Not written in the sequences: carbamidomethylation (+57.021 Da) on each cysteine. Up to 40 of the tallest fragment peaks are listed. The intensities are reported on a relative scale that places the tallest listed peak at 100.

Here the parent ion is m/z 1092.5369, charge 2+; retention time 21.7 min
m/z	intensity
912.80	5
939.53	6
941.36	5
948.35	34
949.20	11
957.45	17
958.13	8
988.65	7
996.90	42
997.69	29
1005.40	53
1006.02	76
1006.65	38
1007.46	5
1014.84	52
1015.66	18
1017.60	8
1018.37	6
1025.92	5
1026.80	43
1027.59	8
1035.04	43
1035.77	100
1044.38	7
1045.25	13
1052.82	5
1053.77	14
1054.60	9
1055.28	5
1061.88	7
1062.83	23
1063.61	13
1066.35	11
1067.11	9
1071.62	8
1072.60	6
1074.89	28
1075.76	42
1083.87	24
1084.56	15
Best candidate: DGTSGHP(+15.99)GPIGPPGPRGNRGER (0.15) or DGTSGHPGPIGPP(+15.99)GPRGNRGER (0.15)
Neutral mass: 2183.059 Da
Fragment ions (top candidate):
941.36	y8
1006.65	y20++
1035.04	y21++

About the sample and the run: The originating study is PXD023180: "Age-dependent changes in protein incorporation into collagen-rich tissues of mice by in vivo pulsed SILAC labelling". Source organism: Mus musculus. Experimental condition: treatment: pulsed SILAC heavy lysine diet. Digest: trypsin. Frag. method: CID. Low-resolution MS/MS; allow 0.5 m/z on fragment masses.